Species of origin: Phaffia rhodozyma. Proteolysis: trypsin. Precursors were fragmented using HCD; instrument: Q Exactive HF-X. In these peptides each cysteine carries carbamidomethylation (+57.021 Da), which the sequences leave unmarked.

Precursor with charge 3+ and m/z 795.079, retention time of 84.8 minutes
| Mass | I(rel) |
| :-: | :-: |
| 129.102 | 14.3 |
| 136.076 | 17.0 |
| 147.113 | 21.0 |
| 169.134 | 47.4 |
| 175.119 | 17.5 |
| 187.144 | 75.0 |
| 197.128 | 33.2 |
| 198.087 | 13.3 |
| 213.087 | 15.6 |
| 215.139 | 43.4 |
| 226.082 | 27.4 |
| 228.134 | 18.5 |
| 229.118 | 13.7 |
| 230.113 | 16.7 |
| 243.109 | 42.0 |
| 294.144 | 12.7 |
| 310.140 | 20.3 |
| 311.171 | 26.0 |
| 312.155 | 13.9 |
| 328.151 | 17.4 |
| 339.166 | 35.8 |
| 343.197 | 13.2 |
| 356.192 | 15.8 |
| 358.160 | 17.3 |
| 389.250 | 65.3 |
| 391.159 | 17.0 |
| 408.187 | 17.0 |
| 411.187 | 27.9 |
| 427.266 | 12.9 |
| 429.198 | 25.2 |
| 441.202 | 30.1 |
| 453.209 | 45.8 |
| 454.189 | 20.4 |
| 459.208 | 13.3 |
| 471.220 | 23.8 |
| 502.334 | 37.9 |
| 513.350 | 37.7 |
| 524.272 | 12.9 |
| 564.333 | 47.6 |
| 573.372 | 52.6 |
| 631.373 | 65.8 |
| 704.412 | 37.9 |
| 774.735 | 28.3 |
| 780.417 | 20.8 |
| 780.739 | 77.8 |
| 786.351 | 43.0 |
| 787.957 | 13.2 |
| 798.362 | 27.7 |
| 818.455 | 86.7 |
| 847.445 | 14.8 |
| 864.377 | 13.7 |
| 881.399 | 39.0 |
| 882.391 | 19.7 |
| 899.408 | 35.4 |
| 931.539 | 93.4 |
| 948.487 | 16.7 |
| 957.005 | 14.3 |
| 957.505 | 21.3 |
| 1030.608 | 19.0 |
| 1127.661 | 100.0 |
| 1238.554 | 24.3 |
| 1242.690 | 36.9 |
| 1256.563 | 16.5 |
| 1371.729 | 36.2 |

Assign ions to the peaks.
147.11: y1+ +K, 389.25: y2+ +K(gg), 502.33: y3+ +L, 573.37: y4+ +A, 704.41: y5+ +M, 818.46: y6+ +N, 931.54: y7+ +L, 1030.61: y8+ +V, 1127.66: y9+ +P, 564.33: y9++, 1242.69: y10+ +D, 1371.73: y11+ +E, 957.01: y16++, 243.11: b2+ +QN, 356.19: b3+ +L, 471.22: b4+ +D, 798.36: b7+ +PTE, 899.41: b8+ +T, 1256.56: b11+ +IED, 129.10: y1-H2O+, 948.49: y16-NH3++, 226.08: b2-NH3+, 339.17: b3-NH3+, 453.21: b4-H2O+, 454.19: b4-NH3+, 881.40: b8-H2O+, 882.39: b8-NH3+, 1238.55: b11-H2O+, 169.13: int PV-CO, 187.14: int TI-CO, 197.13: int PV, 213.09: int DP, 215.14: int TI, 228.13: int NL, 229.12: int LD, 310.14: int PTE-H2O, 312.16: int DPV, 328.15: int PTE, 358.16: int IED, 427.27: int ALK(gg), 429.20: int PTET, 459.21: int TIED, 957.51: y16++ isotope

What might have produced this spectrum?
QNLDPTETIEDPVLNMALK(gg)K
Confidence: 0.99
Could also be: none in contention

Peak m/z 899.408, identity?
The peak at m/z 899.408 is assigned to b8+, which represents the first 8 residues (QNLDPTET), charge 1+.

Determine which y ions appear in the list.
y1, y2, y3, y4, y5, y6, y7, y8, y9, y10, y11 and y16.

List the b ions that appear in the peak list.
b2, b3, b4, b7, b8 and b11.